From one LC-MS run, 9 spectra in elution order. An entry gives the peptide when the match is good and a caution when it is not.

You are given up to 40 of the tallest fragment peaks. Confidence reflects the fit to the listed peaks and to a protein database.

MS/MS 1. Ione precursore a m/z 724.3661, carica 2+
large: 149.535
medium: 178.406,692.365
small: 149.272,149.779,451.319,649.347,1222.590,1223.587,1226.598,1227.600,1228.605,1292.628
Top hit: (tmtpro)-GEM(ox)EDDK(tmtpro)
Certainty: toss-up
Next best: none close
Precursor neutral mass: 1446.718 Da
Identified fragments: {"y(1)": 451.319, "prec-CH4SO++": 692.365}

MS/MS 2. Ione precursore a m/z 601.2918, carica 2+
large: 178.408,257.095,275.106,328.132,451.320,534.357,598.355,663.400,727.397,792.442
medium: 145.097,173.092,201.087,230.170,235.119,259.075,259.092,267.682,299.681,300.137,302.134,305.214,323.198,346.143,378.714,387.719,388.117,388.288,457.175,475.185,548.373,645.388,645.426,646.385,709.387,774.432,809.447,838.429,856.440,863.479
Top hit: (ac)-MTAEEM(ox)K(tmtpro)
Certainty: near certain
Next best: none close
Modifications: acetylation on the N-terminus, oxidation on M6 and a TMTpro tag on K7; Explained intensity: 72%; Bond coverage: 5 of 6; Precursor neutral mass: 1200.569 Da; Residues whose order the peaks leave open: M1-T2
Identified fragments: {"y(1)": 451.320, "y(2)": 598.355, "y(3)": 727.397, "y(4)": 856.440, "b(2)": 275.106, "b(3)": 346.143, "b(4)": 475.185, "y(2)-CH4SO": 534.357, "y(3)-CH4SO": 663.400, "y(3)-H2O": 709.387, "y(4)-CH4SO": 792.442, "y(4)-H2O": 838.429, "y(5)-CH4SO": 863.479, "b(2)-H2O": 257.095, "b(3)-H2O": 328.132, "b(4)-H2O": 457.175, "internal TA-CO": 145.097, "internal TA": 173.092, "internal AE": 201.087, "internal EE": 259.092, "internal TAE": 302.134, "whole tag": 305.214}

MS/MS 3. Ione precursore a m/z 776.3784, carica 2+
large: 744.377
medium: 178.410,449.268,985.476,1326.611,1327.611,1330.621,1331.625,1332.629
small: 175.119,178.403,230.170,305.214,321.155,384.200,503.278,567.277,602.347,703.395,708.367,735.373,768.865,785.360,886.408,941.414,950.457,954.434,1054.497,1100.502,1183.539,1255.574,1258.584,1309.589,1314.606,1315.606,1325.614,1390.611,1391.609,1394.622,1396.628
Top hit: (tmtpro)-M(ox)DVTSC(cam)ISYR
Certainty: very likely
Next best: none close
Modifications: a TMTpro tag on the N-terminus, oxidation on M1 and carbamidomethylation on C6; Explained intensity: 54%; Bond coverage: 5 of 9; Precursor neutral mass: 1550.742 Da; Residues whose order the peaks leave open: S5-Y9
Identified fragments: {"y(1)": 175.119, "y(6)": 785.360, "y(7)": 886.408, "y(8)": 985.476, "y(9)": 1100.502, "b(2)": 567.277, "y(2)-NH3": 321.155, "b(2)-CH4SO": 503.278, "b(3)-CH4SO": 602.347, "b(4)-CH4SO": 703.395, "b(6)-CH4SO": 950.457, "prec-CH4SO++": 744.377, "whole tag": 305.214}

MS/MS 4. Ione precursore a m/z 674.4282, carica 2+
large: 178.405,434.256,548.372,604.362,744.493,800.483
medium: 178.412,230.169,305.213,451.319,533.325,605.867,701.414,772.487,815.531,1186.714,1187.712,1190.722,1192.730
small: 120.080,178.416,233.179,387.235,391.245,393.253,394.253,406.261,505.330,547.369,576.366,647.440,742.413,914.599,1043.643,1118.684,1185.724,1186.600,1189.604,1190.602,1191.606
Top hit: (tmtpro)-EVAPVPK(tmtpro)
Certainty: near certain
Next best: none close
Modifications: a TMTpro tag on the N-terminus and a TMTpro tag on K7; Explained intensity: 66%; Bond coverage: 6 of 6; Precursor neutral mass: 1346.842 Da; Residues whose order the peaks leave open: none
Identified fragments: {"y(1)": 451.319, "y(2)": 548.372, "y(3)": 647.440, "y(4)": 744.493, "y(5)": 815.531, "y(6)": 914.599, "b(1)": 434.256, "b(2)": 533.325, "b(3)": 604.362, "b(4)": 701.414, "b(5)": 800.483, "a(1)": 406.261, "a(2)": 505.330, "a(3)": 576.366, "a(5)": 772.487, "whole tag": 305.213}

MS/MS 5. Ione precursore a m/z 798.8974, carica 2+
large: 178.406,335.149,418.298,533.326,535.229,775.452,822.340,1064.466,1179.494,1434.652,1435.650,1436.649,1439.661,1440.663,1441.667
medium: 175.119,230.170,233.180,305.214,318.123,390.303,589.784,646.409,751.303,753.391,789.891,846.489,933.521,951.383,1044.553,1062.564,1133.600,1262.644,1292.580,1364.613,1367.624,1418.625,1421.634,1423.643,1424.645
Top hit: (tmtpro)-LDIEASEAEC(cam)R
Certainty: near certain
Next best: none close
Modifications: a TMTpro tag on the N-terminus and carbamidomethylation on C10; Explained intensity: 50%; Bond coverage: 10 of 10; Precursor neutral mass: 1595.780 Da; Residues whose order the peaks leave open: none
Identified fragments: {"y(1)": 175.119, "y(2)": 335.149, "y(4)": 535.229, "y(6)": 751.303, "y(7)": 822.340, "y(8)": 951.383, "y(9)": 1064.466, "y(10)": 1179.494, "b(1)": 418.298, "b(2)": 533.326, "b(3)": 646.409, "b(4)": 775.452, "b(5)": 846.489, "b(6)": 933.521, "b(7)": 1062.564, "b(8)": 1133.600, "b(9)": 1262.644, "y(2)-NH3": 318.123, "b(7)-H2O": 1044.553, "a(1)": 390.303, "prec-H2O++": 789.891, "whole tag": 305.214}

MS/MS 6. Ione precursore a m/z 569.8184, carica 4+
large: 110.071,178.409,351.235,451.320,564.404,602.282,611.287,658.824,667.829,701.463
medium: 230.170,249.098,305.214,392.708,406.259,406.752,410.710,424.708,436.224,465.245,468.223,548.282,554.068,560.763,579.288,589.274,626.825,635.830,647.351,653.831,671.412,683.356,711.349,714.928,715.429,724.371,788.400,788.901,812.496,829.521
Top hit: (tmtpro)-C(cam)M(ox)VHSAGGTLIQHLK(tmtpro)
Certainty: near certain
Next best: none close
Modifications: a TMTpro tag on the N-terminus, carbamidomethylation on C1, oxidation on M2 and a TMTpro tag on K15; Explained intensity: 81%; Bond coverage: 11 of 14; Precursor neutral mass: 2275.244 Da; Residues whose order the peaks leave open: M2-V3, A6-G8
Identified fragments: {"y(1)": 451.320, "y(2)": 564.404, "y(3)": 701.463, "y(3)++": 351.235, "y(4)": 829.521, "y(10)++": 671.412, "y(11)++": 714.928, "b(1)": 465.245, "b(3)": 711.349, "b(4)++": 424.708, "b(5)++": 468.223, "b(8)++": 560.763, "b(9)++": 611.287, "b(10)++": 667.829, "b(11)++": 724.371, "b(12)++": 788.400, "y(4)-NH3": 812.496, "y(4)-NH3++": 406.752, "b(2)-CH4SO": 548.282, "b(3)-CH4SO": 647.351, "b(9)-H2O++": 602.282, "b(10)-H2O++": 658.824, "a(3)": 683.356, "imm. H": 110.071, "whole tag": 305.214, "y(11)++ isotope": 715.429, "b(12)++ isotope": 788.901}

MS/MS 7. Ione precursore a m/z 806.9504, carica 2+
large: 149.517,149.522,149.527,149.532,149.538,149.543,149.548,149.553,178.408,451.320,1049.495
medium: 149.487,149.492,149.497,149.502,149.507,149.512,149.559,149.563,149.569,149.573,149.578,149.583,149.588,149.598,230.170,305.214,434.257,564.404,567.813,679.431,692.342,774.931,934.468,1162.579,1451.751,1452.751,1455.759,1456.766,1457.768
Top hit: (tmtpro)-EEELEDIK(tmtpro)
Certainty: near certain
Next best: none close
Modifications: a TMTpro tag on the N-terminus and a TMTpro tag on K8; Explained intensity: 16%; Bond coverage: 5 of 7; Precursor neutral mass: 1611.886 Da; Residues whose order the peaks leave open: L4-E5
Identified fragments: {"y(1)": 451.320, "y(2)": 564.404, "y(3)": 679.431, "b(1)": 434.257, "b(3)": 692.342, "b(5)": 934.468, "b(6)": 1049.495, "b(7)": 1162.579, "whole tag": 305.214}

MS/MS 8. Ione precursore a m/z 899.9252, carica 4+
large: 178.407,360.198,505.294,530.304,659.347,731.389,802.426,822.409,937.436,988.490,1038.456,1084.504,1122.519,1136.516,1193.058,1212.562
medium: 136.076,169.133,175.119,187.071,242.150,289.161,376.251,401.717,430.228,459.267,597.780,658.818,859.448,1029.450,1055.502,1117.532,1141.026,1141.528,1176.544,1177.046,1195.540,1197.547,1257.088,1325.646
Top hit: (tmtpro)-AEPEAGEEQAGDDRDSGGPVLQFDYEAVANR
Certainty: near certain
Next best: none close
Modifications: a TMTpro tag on the N-terminus; Explained intensity: 84%; Bond coverage: 21 of 30; Precursor neutral mass: 3595.672 Da; Residues whose order the peaks leave open: P3-E4, G11-G18, P19-V20
Identified fragments: {"y(1)": 175.119, "y(2)": 289.161, "y(3)": 360.198, "y(4)": 459.267, "y(5)": 530.304, "y(6)": 659.347, "y(7)": 822.409, "y(8)": 937.436, "y(9)": 1084.504, "y(10)": 1212.562, "y(11)": 1325.646, "y(21)++": 1141.026, "y(22)++": 1176.544, "b(1)": 376.251, "b(2)": 505.294, "b(4)": 731.389, "b(5)": 802.426, "b(6)": 859.448, "b(7)": 988.490, "b(8)": 1117.532, "b(18)++": 1038.456, "b(20)++": 1136.516, "b(21)++": 1193.058, "b(22)++": 1257.088, "y(10)-NH3": 1195.540, "y(10)-H2O++": 597.780, "b(18)-H2O++": 1029.450, "internal GE": 187.071, "internal LQ": 242.150, "imm. Y": 136.076, "y(21)++ isotope": 1141.528, "y(22)++ isotope": 1177.046}

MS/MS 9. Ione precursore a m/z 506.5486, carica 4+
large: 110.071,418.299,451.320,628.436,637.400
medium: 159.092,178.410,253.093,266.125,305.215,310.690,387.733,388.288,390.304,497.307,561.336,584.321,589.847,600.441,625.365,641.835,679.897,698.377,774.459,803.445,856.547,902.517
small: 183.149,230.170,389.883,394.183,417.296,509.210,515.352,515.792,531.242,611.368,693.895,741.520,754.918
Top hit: (tmtpro)-LPLLDHQGAHWK(tmtpro)
Certainty: near certain
Next best: none close
Modifications: a TMTpro tag on the N-terminus and a TMTpro tag on K12; Explained intensity: 92%; Bond coverage: 11 of 11; Precursor neutral mass: 2022.165 Da; Residues whose order the peaks leave open: none
Identified fragments: {"y(1)": 451.320, "y(2)": 637.400, "y(3)": 774.459, "y(3)++": 387.733, "y(5)": 902.517, "y(6)++": 515.792, "y(7)++": 584.321, "y(7)+++": 389.883, "y(8)++": 641.835, "y(9)++": 698.377, "y(10)++": 754.918, "y(11)++": 803.445, "b(1)": 418.299, "b(2)": 515.352, "b(3)": 628.436, "b(4)": 741.520, "b(5)": 856.547, "b(6)++": 497.307, "b(7)++": 561.336, "b(8)++": 589.847, "b(9)++": 625.365, "b(10)++": 693.895, "y(2)-NH3++": 310.690, "a(1)": 390.304, "a(3)": 600.441, "internal DH": 253.093, "internal HQ": 266.125, "internal HQGA": 394.183, "imm. H": 110.071, "imm. W": 159.092, "whole tag": 305.215}

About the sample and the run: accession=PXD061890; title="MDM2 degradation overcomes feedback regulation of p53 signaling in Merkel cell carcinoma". The sample originates from Homo sapiens. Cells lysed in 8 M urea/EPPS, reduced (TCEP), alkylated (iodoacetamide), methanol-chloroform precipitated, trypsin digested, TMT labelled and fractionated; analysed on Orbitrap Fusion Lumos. Protease: trypsin. Acquisition: HCD on Orbitrap Fusion Lumos.